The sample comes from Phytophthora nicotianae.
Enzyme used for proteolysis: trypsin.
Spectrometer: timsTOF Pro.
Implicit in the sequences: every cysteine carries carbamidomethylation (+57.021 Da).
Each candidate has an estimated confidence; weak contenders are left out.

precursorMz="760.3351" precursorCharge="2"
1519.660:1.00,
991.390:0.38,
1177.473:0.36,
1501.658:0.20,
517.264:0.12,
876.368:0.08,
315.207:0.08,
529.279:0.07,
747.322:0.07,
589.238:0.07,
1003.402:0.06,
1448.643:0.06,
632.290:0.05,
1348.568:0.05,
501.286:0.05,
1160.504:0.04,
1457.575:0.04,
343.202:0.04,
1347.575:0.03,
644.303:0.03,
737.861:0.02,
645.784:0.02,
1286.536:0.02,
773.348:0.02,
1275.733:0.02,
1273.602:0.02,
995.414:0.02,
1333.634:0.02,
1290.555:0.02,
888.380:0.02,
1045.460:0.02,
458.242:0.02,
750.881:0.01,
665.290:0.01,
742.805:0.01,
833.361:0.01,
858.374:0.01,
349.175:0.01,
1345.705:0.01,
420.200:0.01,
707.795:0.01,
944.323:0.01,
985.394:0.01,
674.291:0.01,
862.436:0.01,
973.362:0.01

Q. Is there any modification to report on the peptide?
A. Negative.

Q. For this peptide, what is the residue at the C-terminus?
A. Lysine, i.e. K.

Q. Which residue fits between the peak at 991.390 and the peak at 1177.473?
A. A gap of 186.083 fits tryptophan (W), residue mass 186.079.

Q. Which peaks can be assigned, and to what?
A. 349.18 -> y3 +DSK, 517.26 -> y5 +PA, 632.29 -> y6 +D, 747.32 -> y7 +D, 876.37 -> y8 +E, 991.39 -> y9 +D, 1177.47 -> y10 +W, 589.24 -> y10 2+, 1290.56 -> y11 +L, 645.78 -> y11 2+, 1347.58 -> y12 +G, 674.29 -> y12 2+, 1448.64 -> y13 +T, 343.20 -> b4, 529.28 -> b5 +W, 644.30 -> b6 +D, 773.35 -> b7 +E, 888.38 -> b8 +D, 1003.40 -> b9 +D, 1286.54 -> b12 +PAD, 973.36 -> y9-H2O, 665.29 -> y12-H2O 2+, 985.39 -> b9-H2O, 315.21 -> a4, 501.29 -> a5, 1519.66 -> parent, 458.24 -> internal-TGLW, 1348.57 -> y12 isotope

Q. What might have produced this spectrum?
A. ATGLWDEDDPADSK 0.99

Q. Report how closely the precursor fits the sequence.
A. The m/z calculates to 760.3310, so the error is +5.4 ppm.

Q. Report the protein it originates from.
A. C2 domain-containing protein (L917_01601, W2LYU8), residues 1643 to 1656 (shared; other genes: 2).

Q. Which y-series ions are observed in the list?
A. y3, y5, y6, y7, y8, y9, y10, y11, y12 and y13.